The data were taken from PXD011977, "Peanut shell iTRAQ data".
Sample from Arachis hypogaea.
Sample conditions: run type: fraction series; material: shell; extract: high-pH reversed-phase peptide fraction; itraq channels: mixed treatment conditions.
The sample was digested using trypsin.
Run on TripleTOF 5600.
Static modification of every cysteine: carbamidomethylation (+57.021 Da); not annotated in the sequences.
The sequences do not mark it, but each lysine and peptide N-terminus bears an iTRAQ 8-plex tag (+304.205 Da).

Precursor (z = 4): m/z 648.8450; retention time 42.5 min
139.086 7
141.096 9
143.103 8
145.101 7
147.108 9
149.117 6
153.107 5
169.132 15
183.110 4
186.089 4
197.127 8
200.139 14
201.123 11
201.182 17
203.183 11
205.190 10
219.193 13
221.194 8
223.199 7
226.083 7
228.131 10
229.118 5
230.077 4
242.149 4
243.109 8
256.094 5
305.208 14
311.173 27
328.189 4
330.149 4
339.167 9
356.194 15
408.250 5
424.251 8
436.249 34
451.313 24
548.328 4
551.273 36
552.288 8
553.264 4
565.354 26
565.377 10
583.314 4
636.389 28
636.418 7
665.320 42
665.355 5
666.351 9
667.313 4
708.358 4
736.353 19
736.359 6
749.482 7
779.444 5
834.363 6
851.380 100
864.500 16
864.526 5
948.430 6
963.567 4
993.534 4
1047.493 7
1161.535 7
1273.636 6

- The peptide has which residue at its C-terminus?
  Residue: lysine (K).

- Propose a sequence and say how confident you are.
  MDNADPVNLQNLVDIANK
ID confidence: 0.99

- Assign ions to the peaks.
  int PV-28 (169.132), int PV (197.127), int NL-28 (200.139), int NL (228.131), int DN (230.077), int LQ (242.149), tag ion (305.208), a1 (408.250), int PVNL (424.251), b1 (436.249), y1 (451.313), y2-17 (548.328), b2 (551.273), y2 (565.354), y3 (636.389), b3 (665.320), int PVNLQN (666.351), a4 (708.358), b4 (736.359), y4 (749.482), b5-17 (834.363), b5 (851.380), y5 (864.500), b6 (948.430), y6 (963.567), b7 (1047.493), b8 (1161.535)

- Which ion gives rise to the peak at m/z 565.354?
  The ion at m/z 565.354 is y2, corresponding to the last 2 residues (NK), charge 1+.

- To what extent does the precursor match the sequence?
  Theoretical m/z 648.8532; mass error -12.7 ppm.

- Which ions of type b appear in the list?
  b1, b2, b3, b4, b5, b6, b7 and b8.

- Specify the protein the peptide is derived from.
  Patatin (Ahy_Scaffold1g107416, A0A444WVN5), residues 337 to 354 (other genes whose proteins hold it: 1).